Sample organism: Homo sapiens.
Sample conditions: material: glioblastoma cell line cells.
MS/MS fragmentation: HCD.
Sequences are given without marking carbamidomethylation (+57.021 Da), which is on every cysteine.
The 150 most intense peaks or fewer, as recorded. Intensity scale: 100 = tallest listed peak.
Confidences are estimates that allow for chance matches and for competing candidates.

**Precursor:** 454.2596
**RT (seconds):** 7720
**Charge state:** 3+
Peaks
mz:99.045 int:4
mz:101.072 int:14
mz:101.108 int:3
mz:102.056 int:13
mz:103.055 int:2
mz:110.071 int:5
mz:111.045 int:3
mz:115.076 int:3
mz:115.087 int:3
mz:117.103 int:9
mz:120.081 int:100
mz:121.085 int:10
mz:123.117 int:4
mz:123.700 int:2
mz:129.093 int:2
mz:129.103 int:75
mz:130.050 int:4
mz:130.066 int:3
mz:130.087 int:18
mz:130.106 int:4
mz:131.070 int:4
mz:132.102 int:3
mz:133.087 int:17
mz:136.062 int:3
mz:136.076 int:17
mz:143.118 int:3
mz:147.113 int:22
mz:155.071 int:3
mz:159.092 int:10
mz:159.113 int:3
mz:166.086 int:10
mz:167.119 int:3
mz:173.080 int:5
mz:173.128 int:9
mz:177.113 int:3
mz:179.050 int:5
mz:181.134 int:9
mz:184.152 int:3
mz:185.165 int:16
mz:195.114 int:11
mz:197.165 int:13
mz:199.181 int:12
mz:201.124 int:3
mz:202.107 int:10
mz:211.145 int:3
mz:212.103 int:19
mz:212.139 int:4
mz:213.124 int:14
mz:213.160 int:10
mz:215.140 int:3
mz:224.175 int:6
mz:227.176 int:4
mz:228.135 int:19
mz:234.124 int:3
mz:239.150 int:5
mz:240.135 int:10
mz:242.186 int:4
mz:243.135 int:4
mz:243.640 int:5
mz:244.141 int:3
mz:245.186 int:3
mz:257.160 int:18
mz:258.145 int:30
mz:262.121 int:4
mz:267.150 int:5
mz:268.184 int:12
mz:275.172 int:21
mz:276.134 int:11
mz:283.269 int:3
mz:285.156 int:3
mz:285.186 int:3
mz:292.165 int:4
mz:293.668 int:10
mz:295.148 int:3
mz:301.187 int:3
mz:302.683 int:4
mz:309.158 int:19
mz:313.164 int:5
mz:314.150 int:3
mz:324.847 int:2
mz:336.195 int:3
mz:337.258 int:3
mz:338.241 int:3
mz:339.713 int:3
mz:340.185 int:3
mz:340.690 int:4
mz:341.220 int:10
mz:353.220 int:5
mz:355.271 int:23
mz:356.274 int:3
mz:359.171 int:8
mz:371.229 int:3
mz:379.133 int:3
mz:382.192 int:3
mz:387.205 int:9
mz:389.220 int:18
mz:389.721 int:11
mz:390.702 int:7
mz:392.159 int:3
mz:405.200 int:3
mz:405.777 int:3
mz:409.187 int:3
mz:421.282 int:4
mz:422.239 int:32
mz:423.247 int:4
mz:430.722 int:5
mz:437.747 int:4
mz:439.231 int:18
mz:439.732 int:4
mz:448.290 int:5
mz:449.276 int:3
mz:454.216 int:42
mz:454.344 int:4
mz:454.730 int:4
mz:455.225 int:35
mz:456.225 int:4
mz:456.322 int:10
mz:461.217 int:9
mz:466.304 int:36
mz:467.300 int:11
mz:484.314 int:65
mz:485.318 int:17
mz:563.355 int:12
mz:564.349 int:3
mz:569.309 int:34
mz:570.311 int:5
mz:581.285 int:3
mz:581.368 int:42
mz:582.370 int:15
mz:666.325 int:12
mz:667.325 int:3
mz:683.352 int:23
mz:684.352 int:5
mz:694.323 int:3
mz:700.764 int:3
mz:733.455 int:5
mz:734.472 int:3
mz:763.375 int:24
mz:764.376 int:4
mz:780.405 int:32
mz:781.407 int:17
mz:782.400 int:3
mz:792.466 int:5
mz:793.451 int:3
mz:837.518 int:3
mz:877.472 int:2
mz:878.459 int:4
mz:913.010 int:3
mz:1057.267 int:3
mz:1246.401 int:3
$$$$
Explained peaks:
| m/z | ion |
|---|---|
| 147.113 | y1 +K |
| 275.172 | y2 +Q |
| 422.239 | y3 +F |
| 569.309 | y4 +F |
| 285.156 | y4(2+) |
| 683.352 | y5 +N |
| 780.405 | y6 +P |
| 390.702 | y6(2+) |
| 439.231 | y7(2+) +P |
| 242.186 | b2 +KL |
| 355.271 | b3 +L |
| 484.314 | b4 +E |
| 581.368 | b5 +P |
| 339.713 | b6(2+) +P |
| 792.466 | b7 +N |
| 129.103 | y1-H2O |
| 130.087 | y1-NH3 |
| 257.160 | y2-H2O |
| 258.145 | y2-NH3 |
| 666.325 | y5-NH3 |
| 763.375 | y6-NH3 |
| 382.192 | y6-NH3(2+) |
| 430.722 | y7-NH3(2+) |
| 224.175 | b2-H2O |
| 337.258 | b3-H2O |
| 338.241 | b3-NH3 |
| 466.304 | b4-H2O |
| 563.355 | b5-H2O |
| 101.108 | a1 |
| 456.322 | a4 |
| 167.119 | internal PP-CO |
| 195.114 | internal PP |
| 199.181 | internal LL-CO |
| 212.103 | internal PN |
| 215.140 | internal LE-CO |
| 227.176 | internal LL |
| 234.124 | internal NF-CO |
| 243.135 | internal LE |
| 262.121 | internal NF |
| 276.134 | internal FQ |
| 309.158 | internal PPN |
| 340.185 | internal LEP |
| 359.171 | internal PNF |
| 409.187 | internal NFF |
| 456.225 | internal PPNF |
| 101.072 | immonium Q |
| 102.056 | immonium E |
| 120.081 | immonium F |
| 121.085 | immonium F+i |
| 356.274 | b3+i |
| 439.732 | y7(2+)+i |
| 485.318 | b4+i |
| 570.311 | y4+i |
| 582.370 | b5+i |
| 667.325 | y5-NH3+i |
| 684.352 | y5+i |
| 764.376 | y6-NH3+i |
| 781.407 | y6+i |
Best hit: KLLEPPNFFQK (confident)
Mods: none
Theoretical neutral mass: 1359.7551 Da
Precursor error: +1.4 ppm
Bond coverage: 9 of 10
Source protein: Poly(A) polymerase gamma (PAPOLG, Q9BWT3)
Species: Homo sapiens